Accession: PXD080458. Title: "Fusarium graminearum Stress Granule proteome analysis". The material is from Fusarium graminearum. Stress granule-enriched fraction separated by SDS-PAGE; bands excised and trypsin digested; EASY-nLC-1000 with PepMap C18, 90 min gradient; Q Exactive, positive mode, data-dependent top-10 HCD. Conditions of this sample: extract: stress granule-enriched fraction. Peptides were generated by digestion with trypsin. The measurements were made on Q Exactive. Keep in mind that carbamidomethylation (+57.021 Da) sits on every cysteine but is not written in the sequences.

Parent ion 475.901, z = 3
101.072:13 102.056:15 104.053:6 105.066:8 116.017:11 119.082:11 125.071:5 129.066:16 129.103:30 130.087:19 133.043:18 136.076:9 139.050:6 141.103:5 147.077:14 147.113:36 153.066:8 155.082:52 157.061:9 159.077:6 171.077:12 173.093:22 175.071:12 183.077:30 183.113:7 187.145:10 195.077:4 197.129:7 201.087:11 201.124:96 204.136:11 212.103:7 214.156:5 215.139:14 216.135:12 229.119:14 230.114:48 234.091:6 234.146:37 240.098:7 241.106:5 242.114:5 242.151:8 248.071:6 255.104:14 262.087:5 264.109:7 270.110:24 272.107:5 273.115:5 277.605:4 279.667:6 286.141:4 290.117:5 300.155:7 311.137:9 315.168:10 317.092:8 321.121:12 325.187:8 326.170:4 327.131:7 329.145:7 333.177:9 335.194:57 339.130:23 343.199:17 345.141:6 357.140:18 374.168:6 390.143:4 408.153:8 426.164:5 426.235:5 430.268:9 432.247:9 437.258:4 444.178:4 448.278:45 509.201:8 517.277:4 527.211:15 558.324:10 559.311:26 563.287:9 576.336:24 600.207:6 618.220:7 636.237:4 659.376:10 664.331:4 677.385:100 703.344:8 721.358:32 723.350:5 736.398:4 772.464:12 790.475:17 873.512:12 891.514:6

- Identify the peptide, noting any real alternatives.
  EASSCTLTQLTSK - 99%

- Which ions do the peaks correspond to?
  101.072 imm. Q, 102.056 a1, 129.103 y1-H2O, 130.087 y1-NH3, 133.043 imm. C(cam), 147.077 int. SS-CO, 147.113 y1, 157.061 int. SS-H2O, 159.077 int. AS, 173.093 a2, 175.071 int. SS, 183.077 b2-H2O, 187.145 int. TL-CO, 197.129 int. TL-H2O, 201.087 b2, 212.103 int. TQ-H2O, 214.156 int. QL-CO, 215.139 int. TL, 216.135 y2-H2O, 230.114 int. TQ, 234.091 int. CT-CO, 234.146 y2, 242.151 int. QL, 248.071 int. SC, 262.087 int. CT, 270.110 b3-H2O, 279.667 y5-H2O 2+, 325.187 int. LTQ-H2O, 335.194 y3, 343.199 int. LTQ, 357.140 b4-H2O, 430.268 y4-H2O, 437.258 y8-H2O 2+, 448.278 y4, 517.277 y9-H2O 2+, 558.324 y5-H2O, 559.311 y5-NH3, 576.336 y5, 618.220 b6-H2O, 636.237 b6, 659.376 y6-H2O, 677.385 y6, 772.464 y7-H2O, 790.475 y7, 873.512 y8-H2O, 891.514 y8